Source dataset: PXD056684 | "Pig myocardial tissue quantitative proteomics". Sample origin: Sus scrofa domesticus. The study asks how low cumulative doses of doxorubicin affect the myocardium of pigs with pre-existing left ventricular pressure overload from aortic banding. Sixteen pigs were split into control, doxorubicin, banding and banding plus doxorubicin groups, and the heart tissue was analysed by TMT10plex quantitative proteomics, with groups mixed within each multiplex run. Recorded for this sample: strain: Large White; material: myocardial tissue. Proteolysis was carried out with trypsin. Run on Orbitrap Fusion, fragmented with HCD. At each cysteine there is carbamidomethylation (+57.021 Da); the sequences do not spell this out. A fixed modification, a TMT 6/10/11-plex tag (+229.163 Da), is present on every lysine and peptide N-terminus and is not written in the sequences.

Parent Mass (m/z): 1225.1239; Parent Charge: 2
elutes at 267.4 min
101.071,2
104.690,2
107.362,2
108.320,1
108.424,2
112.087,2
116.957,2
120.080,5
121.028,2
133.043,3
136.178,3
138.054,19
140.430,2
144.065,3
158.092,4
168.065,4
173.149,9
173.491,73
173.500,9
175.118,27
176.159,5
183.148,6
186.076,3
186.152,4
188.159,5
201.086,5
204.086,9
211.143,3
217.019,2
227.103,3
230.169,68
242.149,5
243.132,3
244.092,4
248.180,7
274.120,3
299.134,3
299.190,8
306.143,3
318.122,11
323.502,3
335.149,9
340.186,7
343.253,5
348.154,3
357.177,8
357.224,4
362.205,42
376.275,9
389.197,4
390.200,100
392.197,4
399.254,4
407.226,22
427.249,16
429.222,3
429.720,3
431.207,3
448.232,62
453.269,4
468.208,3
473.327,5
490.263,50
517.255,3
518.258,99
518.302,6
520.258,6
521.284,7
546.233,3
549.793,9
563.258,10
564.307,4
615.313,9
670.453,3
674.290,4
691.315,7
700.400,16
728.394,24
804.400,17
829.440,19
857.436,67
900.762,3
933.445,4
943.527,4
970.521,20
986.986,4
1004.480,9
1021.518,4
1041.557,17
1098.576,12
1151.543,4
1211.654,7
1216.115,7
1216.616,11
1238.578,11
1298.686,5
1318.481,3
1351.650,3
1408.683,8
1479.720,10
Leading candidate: CQPLELAGLSFAELQDLCR
Assignment confidence: 99%
PTMs: only the fixed ones
Calculated mass: 2448.2344 Da
Backbone bonds with an ion: 18 of 18
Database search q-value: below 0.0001
Peak labels: 390.200 b1, 518.258 b2, 230.169 cleaved tag, 857.436 b5, 448.232 y3, 490.263 a2, 362.205 a1, 175.118 y1, 728.394 b4, 970.521 b6, 829.440 a5, 1041.557 b7, 804.400 y6, 700.400 a4, 1098.576 b8, 1216.616 parent-NH3++, 1238.578 y10, 318.122 y2-NH3, 563.258 y4, 1479.720 y13, 335.149 y2, 1004.480 y8, 615.313 b3, 1408.683 y12, 357.177 internal-LQD, 1211.654 b9, 691.315 y5, 340.186 internal-PLE, 1216.115 parent-H2O++, 183.148 internal-PL-CO, 120.080 F immonium, 1298.686 b10, 201.086 internal-AE, 242.149 internal-LQ, 933.445 y7, 1021.518 y18-H2O++, 1151.543 y9, 244.092 internal-QD, 158.092 y1-NH3, 674.290 y5-NH3, 453.269 internal-PLEL, 274.120 internal-LC, 1351.650 y11, 546.233 y4-NH3, 306.143 internal-SFA, 431.207 y3-NH3, 348.154 internal-FAE, 211.143 internal-PL, 133.043 C(cam) immonium, 243.132 internal-LE, 112.087 R-NH3 immonium, 101.071 Q immonium